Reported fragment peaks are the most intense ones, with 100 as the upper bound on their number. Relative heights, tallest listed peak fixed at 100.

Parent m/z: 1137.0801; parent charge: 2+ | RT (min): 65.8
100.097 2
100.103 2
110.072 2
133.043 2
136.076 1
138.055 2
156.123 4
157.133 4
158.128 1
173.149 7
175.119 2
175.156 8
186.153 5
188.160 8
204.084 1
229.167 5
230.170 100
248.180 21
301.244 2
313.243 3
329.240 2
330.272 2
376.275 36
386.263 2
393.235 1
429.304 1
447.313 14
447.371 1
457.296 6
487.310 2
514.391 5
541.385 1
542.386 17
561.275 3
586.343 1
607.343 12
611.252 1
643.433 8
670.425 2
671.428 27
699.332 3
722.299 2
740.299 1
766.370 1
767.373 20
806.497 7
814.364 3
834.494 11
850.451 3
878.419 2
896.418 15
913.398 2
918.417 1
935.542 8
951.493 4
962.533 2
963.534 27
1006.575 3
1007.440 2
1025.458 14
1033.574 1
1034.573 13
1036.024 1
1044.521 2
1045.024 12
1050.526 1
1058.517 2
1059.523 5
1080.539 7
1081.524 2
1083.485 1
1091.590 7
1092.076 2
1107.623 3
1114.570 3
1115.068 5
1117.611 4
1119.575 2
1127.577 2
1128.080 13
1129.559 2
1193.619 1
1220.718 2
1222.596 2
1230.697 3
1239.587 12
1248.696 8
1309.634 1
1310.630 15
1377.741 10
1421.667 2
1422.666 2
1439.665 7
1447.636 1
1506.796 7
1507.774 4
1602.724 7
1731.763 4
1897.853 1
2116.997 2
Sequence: LAK(tmt)EYEATLEEC(cam)C(cam)AK(tmt)
Chance of being right: 0.99
Close rivals: none
Modifications: a TMT 6/10/11-plex tag on K3, carbamidomethylation on C12, carbamidomethylation on C13 and a TMT 6/10/11-plex tag on K15
Intensity explained: 72%
Bond coverage: 13 of 14
Organism: Bos taurus
Measured neutral mass: 2272.146 Da
Interpreted peaks: imm C(cam) (133.043), imm Y (136.076), a2 (157.133), cleaved tag (230.170), y1 (376.275), y2-H2O (429.304), y2 (447.313), int. K(tmt)E (487.310), a3 (514.391), b3 (542.386), y3 (607.343), a4 (643.433), b4 (671.428), y4 (767.373), a5 (806.497), b5 (834.494), y5 (896.418), a6 (935.542), b6 (963.534), a7 (1006.575), y6-H2O (1007.440), y6 (1025.458), b7 (1034.573), y13-H2O++ (1036.024), y13++ (1045.024), y14++ (1080.539), b8-H2O (1117.611), p-H2O++ (1128.080), b9-H2O (1230.697), y8 (1239.587), b9 (1248.696), y9 (1310.630), b10 (1377.741), y10-H2O (1421.667), y10-H2O M+1 (1422.666), y10 (1439.665), b11 (1506.796), y11 (1602.724), y12 (1731.763)

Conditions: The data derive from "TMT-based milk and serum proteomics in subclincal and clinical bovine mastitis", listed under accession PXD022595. Source species: Bos taurus. Recorded for this sample: material: serum. enzyme=trypsin. The peptides were measured on Q Exactive.